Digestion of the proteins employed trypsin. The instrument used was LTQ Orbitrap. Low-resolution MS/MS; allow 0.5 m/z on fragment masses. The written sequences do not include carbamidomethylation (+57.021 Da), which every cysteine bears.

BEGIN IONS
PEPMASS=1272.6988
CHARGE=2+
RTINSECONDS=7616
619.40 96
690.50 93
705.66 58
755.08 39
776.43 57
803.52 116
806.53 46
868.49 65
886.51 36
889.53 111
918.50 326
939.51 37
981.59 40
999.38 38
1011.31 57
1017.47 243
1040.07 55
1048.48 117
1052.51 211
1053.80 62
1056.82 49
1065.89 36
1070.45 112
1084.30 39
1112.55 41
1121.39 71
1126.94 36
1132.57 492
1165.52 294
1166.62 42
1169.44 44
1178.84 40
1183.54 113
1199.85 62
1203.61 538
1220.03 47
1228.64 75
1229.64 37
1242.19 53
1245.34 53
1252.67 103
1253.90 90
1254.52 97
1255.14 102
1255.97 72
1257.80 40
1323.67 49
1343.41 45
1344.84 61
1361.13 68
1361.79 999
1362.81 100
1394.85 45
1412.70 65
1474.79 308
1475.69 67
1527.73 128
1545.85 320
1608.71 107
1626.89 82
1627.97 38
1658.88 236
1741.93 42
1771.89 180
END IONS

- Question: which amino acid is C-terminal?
  Lysine, symbol K.

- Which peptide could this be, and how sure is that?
  YLTAPNIILAISAADVDLANSSALK (0.99)

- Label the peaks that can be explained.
  y6 = 619.40; y7 = 690.50; y8 = 803.52; y9 = 918.50; y10 = 1017.47; y11 = 1132.57; y12 = 1203.61; y14 = 1361.79; y15 = 1474.79; y16 = 1545.85; y17 = 1658.88; y18 = 1771.89; y21^2 = 1048.48; y22^2 = 1084.30; b8 = 886.51; b10 = 1070.45; b11 = 1183.54; b14 = 1412.70; b16 = 1626.89; b17 = 1741.93; b8-H2O = 868.49; b9-H2O = 981.59; b10-H2O = 1052.51; b11-H2O = 1165.52; b12-H2O = 1252.67; b13-H2O = 1323.67; b14-H2O = 1394.85; b16-H2O = 1608.71; b15 or y16-H2O = 1527.73; y14 13C = 1362.81; y15 13C = 1475.69; b16 13C = 1627.97

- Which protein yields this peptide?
  Dynamin-like GTPase MGM1, mitochondrial (MGM1, P32266), residues 344 to 368.